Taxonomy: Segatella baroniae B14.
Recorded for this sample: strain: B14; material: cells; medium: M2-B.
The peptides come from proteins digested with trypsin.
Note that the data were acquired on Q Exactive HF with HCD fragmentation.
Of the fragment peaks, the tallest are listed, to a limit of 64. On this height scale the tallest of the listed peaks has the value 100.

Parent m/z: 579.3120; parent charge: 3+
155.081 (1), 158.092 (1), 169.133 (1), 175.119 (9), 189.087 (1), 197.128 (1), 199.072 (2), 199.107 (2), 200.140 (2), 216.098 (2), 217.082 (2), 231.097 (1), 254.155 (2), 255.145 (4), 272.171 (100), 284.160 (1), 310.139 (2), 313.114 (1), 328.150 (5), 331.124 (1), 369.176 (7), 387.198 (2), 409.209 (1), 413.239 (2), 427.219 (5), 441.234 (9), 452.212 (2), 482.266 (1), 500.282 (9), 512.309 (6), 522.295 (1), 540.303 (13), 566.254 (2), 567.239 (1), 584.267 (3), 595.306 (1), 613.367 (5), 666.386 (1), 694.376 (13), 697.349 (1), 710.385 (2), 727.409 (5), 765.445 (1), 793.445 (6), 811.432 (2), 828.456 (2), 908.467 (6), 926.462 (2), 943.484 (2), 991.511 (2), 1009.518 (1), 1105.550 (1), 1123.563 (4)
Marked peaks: y1 175.12 | y2 272.17 | y3 387.20 | y4 500.28 | y5 613.37 | y6 727.41 | y7 828.46 | y8 943.48 | b2 197.13 | b4 427.22 | b5 540.30 | b7 694.38 | b8 793.45 | b9 908.47 | b10 1009.52 | b11 1123.56 | y1-NH3 158.09 | y2-NH3 255.15 | y6-NH3 710.39 | y7-NH3 811.43 | y8-NH3 926.46 | b4-H2O 409.21 | b5-H2O 522.30 | b10-H2O 991.51 | b11-H2O 1105.55 | a2 169.13 | a5 512.31 | a7 666.39 | a8 765.45 | int PG 155.08 | int DT-CO 189.09 | int DT-H2O 199.07 | int PT 199.11 | int TN 216.10 | int DT 217.08 | int TE 231.10 | int PTE-H2O 310.14 | int DTN-H2O 313.11 | int PTE 328.15 | int DTN 331.12 | int PGVD 369.18 | int PTEL 441.23 | int PGVDTN 584.27 | int PTELPG 595.31
Call: VPTELPGVDTNILDPR
Estimated probability: 0.98
Competing matches: none found
Mods: none | Monoisotopic mass: 1734.9152 Da | Mass error: -0.6 ppm | Intensity explained: 95% | From protein: Phosphoenolpyruvate carboxykinase (ATP) (pckA, D8DZS4) | Protein positions: 478-493 | Species: Segatella baroniae | Stretches of unproven order: V1-P2, T3-E4, P6-G7